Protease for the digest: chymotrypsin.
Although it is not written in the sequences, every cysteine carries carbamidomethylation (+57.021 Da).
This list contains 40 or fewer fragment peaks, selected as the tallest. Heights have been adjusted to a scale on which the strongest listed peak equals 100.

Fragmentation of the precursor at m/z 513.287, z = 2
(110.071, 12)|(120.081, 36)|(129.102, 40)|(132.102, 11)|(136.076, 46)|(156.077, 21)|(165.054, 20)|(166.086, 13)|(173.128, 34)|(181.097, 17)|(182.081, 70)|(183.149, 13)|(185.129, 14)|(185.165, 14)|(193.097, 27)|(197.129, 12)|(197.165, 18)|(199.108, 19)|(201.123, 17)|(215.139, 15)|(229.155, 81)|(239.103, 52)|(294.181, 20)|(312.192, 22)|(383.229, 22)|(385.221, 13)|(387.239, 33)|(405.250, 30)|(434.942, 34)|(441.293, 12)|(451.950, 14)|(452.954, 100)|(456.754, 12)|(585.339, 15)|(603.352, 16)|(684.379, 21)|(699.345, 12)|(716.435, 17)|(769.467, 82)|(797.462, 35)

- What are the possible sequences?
  1. KYIPTLAGY, 99%

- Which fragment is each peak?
  182.081 y1, 239.103 y2, 405.250 b3, 603.352 b5, 716.435 b6, 387.239 b3-H2O, 585.339 b5-H2O, 769.467 b7-H2O, 294.181 int IPT-H2O, 312.192 int IPT, 383.229 int PTLA, 136.076 imm. Y

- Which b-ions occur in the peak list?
  b3, b5 and b6.

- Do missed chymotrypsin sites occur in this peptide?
  The number of missed sites is 2: after Y2 and L6.

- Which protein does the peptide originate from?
  Carboxypeptidase (ctsa-2, Q94269), residues 490 to 498.

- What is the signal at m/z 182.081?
  That peak, m/z 182.081, is y1: the last residue (Y), charge 1+.